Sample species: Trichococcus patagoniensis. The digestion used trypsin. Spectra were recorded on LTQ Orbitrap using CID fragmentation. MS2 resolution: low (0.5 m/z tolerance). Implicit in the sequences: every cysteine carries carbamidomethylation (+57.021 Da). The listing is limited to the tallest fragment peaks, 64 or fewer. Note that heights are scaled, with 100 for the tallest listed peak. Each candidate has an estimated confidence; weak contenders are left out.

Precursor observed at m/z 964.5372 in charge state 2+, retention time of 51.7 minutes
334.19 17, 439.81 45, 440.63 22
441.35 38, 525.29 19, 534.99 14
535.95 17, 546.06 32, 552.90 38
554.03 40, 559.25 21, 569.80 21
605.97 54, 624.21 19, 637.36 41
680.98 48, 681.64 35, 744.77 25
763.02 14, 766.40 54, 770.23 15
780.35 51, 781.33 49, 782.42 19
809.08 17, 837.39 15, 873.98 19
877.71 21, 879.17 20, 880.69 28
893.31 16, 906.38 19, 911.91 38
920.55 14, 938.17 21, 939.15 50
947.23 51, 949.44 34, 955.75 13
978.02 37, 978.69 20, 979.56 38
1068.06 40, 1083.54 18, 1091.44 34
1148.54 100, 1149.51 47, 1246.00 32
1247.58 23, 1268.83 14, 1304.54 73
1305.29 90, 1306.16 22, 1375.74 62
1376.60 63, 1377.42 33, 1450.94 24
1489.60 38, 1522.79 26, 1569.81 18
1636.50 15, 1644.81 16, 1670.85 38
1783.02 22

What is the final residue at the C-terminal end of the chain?
That is lysine (K).

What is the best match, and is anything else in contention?
#1 (pyro)-QAGAEIAGVGIVIEKSFQK (confidence 0.99)

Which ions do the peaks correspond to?
525.29 a6 | 534.99 b6-H2O | 624.21 b7 | 637.36 y5 | 744.77 y14²⁺ or b16-H2O²⁺ | 766.40 y6 | 780.35 b9 | 837.39 b10 | 879.17 y7 | 955.75 parent-H2O²⁺ | 978.69 y8 | 1091.44 y9 | 1148.54 y10 | 1149.51 y10 13C | 1247.58 y11 | 1304.54 y12 | 1375.74 y13 | 1376.60 y13 13C

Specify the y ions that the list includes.
y5, y6, y7, y8, y9, y10, y11, y12 and y13.